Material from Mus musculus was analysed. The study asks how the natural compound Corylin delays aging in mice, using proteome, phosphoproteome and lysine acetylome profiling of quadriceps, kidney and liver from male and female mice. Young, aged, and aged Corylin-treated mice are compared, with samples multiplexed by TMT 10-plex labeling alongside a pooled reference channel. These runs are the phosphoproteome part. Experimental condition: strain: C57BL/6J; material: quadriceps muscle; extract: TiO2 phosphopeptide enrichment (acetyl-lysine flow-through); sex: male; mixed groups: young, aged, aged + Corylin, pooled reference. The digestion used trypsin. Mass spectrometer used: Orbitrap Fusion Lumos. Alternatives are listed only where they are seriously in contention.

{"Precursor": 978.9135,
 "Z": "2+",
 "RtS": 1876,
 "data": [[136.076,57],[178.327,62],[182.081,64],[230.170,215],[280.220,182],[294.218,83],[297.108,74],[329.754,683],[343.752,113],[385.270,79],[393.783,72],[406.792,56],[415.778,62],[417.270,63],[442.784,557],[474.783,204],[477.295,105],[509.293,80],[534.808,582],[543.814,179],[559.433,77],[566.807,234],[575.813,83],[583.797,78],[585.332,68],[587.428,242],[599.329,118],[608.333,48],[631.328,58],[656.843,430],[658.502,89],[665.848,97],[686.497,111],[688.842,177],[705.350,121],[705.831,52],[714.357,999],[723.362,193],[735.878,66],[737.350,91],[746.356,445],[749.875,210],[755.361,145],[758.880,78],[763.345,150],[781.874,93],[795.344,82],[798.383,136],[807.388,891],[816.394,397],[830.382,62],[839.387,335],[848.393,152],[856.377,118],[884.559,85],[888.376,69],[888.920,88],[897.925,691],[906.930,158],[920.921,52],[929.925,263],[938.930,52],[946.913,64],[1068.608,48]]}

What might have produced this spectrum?
1) [+229.1629]-K[+229.1629]VM[+15.9949]DS[+79.9663]DEDDADY, 99%

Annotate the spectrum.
{"Y immonium": 136.076, "y1": 182.081, "cleaved tag": 230.170, "y2": 297.108, "a1": 559.433, "b6-H3PO4(2+)": 566.807, "b1": 587.428, "b7-H3PO4(2+)": 631.328, "a2": 658.502, "b2": 686.497, "b8-H3PO4(2+)": 688.842, "b9-H3PO4(2+)": 746.356, "b10-H3PO4(2+)": 781.874, "b9(2+)": 795.344, "b11-H3PO4(2+)": 839.387, "b4-CH4SO": 884.559, "b11(2+)": 888.376, "parent-H3PO4(2+)": 929.925, "parent-CH4SO(2+)": 946.913}

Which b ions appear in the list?
b1, b2, b9 and b11.

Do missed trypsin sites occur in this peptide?
1, C-terminal to K1.